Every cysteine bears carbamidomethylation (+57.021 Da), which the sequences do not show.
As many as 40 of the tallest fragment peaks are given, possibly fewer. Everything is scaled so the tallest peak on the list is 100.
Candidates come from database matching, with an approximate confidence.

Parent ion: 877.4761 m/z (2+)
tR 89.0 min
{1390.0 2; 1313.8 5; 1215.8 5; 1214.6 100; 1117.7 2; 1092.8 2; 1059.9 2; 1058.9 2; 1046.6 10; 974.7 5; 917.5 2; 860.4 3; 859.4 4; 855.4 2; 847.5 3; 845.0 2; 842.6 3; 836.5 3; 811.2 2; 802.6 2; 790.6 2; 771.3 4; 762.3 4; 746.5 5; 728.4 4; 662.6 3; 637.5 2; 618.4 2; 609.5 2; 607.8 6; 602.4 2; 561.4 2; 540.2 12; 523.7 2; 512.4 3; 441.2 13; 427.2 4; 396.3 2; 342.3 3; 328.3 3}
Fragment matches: 342.3: b3; 441.2: b4; 512.4: a5; 540.2: b5; 607.8: y12^2+; 637.5: b6; 662.6: y6; 1046.6: y10; 1214.6: y12; 1215.8: y12 iso1; 1313.8: y13
Assignment: IVEVVPAPDGDPEAPLK[Label:13C(6)15N(2)]
Posterior probability: 99%
Alternative assignments: none close
Modifications: a heavy SILAC label on K17
Formula: C73[13C]6H128N16[15N]2O26
Cleavages seen: 6 of 16
From protein: Elongation factor 4 (lepA, A6QHC7)
Taxon: Staphylococcus aureus

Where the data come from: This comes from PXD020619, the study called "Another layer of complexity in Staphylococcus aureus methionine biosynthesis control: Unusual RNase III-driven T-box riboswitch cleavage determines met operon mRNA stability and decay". This sample is of Staphylococcus aureus subsp. aureus str. Newman origin. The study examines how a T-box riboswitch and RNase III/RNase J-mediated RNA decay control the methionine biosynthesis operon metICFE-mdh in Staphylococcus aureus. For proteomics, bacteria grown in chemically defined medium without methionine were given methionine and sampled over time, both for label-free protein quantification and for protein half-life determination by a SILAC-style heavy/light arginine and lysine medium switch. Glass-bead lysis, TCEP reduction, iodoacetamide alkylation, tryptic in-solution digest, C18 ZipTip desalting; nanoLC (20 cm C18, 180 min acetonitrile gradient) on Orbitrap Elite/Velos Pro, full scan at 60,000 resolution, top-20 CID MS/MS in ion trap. The protein sample was treated with trypsin for digestion. Fragmentation used: CID. Fragments were measured at unit resolution, so match them within 0.5 m/z.